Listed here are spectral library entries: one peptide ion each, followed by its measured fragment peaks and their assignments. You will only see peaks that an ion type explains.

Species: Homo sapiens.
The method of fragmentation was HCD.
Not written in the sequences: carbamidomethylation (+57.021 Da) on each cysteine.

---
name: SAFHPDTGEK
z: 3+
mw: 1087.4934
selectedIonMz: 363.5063
mz: [646.3070, 628.2943, 549.2570, 501.2439, 500.2003, 465.7215, 434.2270, 392.1864, 383.1837, 356.1728, 333.1796, 323.6579, 285.1359, 257.1402, 213.0885, 159.0776, 147.1137, 131.0824, 130.0872, 129.1032, 120.0817, 110.0722]
y: [9999, 420, 1052, 459, 1202, 1070, 2820, 2712, 355, 1420, 567, 441, 5385, 1889, 214, 1183, 606, 5624, 558, 1421, 585, 3393]
annotation: ["y6", "y6-H2O", "y5", "y9 2+", "PDTGE internal", "y8 2+", "y4", "y7 2+", "y7-H2O 2+", "AFH internal", "y3", "y6 2+", "FH internal", "FH-CO internal", "PD internal", "b2", "y1", "a2", "y1-NH3", "y1-H2O", "immonium F", "immonium H"]
Match confidence: very high, 99%

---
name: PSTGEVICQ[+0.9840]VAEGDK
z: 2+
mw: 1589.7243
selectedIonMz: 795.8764
mz: [1406.6506, 1305.6029, 1248.5728, 1119.5404, 1020.4714, 973.4359, 907.3860, 787.3754, 786.8696, 747.3539, 694.8215, 684.3623, 618.3149, 571.2755, 553.2653, 543.2836, 519.2433, 472.2064, 454.1959, 448.2076, 444.2119, 389.1519, 387.1906, 343.1630, 319.1629, 290.0817, 288.1180, 286.1414, 270.1101, 268.1303, 262.1424, 189.0885, 187.0731, 185.0933, 171.0772, 167.0825, 161.0932, 159.0774, 157.0981, 147.1137, 133.0440, 130.0871, 129.1031, 102.0559]
y: [2313, 2790, 1259, 4293, 9999, 1080, 7446, 1180, 1026, 2429, 1421, 1762, 2580, 4242, 1117, 1720, 4555, 5624, 1966, 2303, 959, 1522, 1680, 1010, 4439, 1028, 1985, 2550, 909, 4617, 1070, 1474, 936, 4609, 2334, 3173, 1410, 1191, 4540, 3256, 1680, 1968, 3432, 994]
annotation: ["y13", "y12", "y11", "y10", "y9", "b9", "y8", "precursor-H2O 2+ isotope", "precursor-H2O 2+", "y7", "y13-H2O 2+", "b7", "y6", "b6", "b6-H2O", "a6", "y5", "b5", "y8 2+", "y4", "a5", "CQ[+0.9840]V internal", "TGEV internal", "b4", "y3", "CQ[+0.9840] internal", "TGE internal", "b3", "TGE-H2O internal", "b3-H2O", "y2", "ST internal", "GE internal", "b2", "ST-H2O internal", "b2-H2O", "ST-CO internal", "TG internal", "a2", "y1", "immonium C(cam)", "y1-NH3", "y1-H2O", "immonium E"]
Match confidence: very high, 99%

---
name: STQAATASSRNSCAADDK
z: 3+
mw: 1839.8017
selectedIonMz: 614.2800
mz: [1193.5007, 826.8687, 818.3577, 817.8666, 766.2994, 763.3427, 762.8430, 754.3271, 753.8289, 727.8234, 727.3254, 718.8106, 692.3040, 691.8068, 682.7990, 679.2841, 641.2845, 608.6028, 608.2727, 605.7656, 519.2405, 448.2079, 388.1840, 377.1682, 370.1737, 317.1472, 299.1372, 271.1402, 262.1414, 244.1299, 230.1146, 212.1040, 200.1039, 189.0879, 173.0924, 172.1090, 171.0777, 161.0930, 155.0824, 147.1137, 143.0824, 133.0439, 130.0871, 129.1033, 101.0720]
y: [460, 1672, 4326, 887, 1154, 9999, 7079, 1467, 477, 8495, 5888, 911, 5224, 4855, 463, 457, 2505, 1653, 1171, 3105, 534, 501, 1340, 969, 545, 1452, 3176, 1000, 7695, 928, 1077, 513, 1117, 4096, 482, 528, 4238, 4191, 1174, 4277, 3964, 573, 2619, 3112, 4648]
annotation: ["y11-NH3", "y16 2+", "y16-NH3 2+", "y16-H2O 2+", "y7", "y15 2+ isotope", "y15 2+", "y15-NH3 2+", "y15-H2O 2+", "y14 2+ isotope", "y14 2+", "y14-NH3 2+", "y13 2+ isotope", "y13 2+", "y13-H2O 2+", "y6", "y12 2+", "precursor-NH3 3+", "precursor-H2O 3+", "y11 2+", "y5", "y4", "b4", "y3", "b4-H2O", "b3", "b3-H2O", "QAA internal", "y2", "y2-H2O", "TQ internal", "TQ-H2O internal", "QA internal", "b2", "AT internal", "QA-CO internal", "b2-H2O", "a2", "AT-H2O internal", "y1", "AA internal", "immonium C(cam)", "y1-NH3", "y1-H2O", "immonium Q"]
Match confidence: very high, 99%